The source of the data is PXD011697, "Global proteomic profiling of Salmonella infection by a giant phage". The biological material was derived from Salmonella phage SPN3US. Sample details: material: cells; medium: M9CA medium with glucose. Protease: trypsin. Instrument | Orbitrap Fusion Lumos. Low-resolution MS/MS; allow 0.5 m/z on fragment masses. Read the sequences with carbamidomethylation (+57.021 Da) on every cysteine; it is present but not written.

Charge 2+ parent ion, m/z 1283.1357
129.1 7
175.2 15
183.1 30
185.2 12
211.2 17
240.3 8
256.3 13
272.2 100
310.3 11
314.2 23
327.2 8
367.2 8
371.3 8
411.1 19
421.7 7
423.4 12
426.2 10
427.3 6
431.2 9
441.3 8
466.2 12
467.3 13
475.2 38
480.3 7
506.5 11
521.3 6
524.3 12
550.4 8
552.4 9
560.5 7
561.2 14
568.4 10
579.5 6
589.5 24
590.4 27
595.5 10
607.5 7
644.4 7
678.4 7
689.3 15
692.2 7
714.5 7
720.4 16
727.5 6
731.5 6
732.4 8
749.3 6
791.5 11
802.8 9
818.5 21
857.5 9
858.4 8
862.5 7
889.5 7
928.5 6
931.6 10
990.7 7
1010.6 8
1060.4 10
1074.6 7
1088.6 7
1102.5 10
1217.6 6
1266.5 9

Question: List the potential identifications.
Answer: LPPDTPVAAQTSIGDNGEIVDSNVR
Reliability: 90%
Next best: none

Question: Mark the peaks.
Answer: {"y4": 475.2, "a2": 183.1, "y5": 590.4, "b2": 211.2, "b7": 720.4, "y1": 175.2, "y6": 689.3, "y2-H2O": 256.3, "b4": 423.4, "b5": 524.3, "b8": 791.5, "y10": 1102.5, "y8": 931.6, "y3-NH3": 371.3, "b11-NH3": 1074.6, "b10": 990.7, "b9": 862.5, "y11": 1217.6}

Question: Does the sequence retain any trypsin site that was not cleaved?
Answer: Missed sites: 0.

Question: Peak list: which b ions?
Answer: b2, b4, b5, b7, b8, b9 and b10.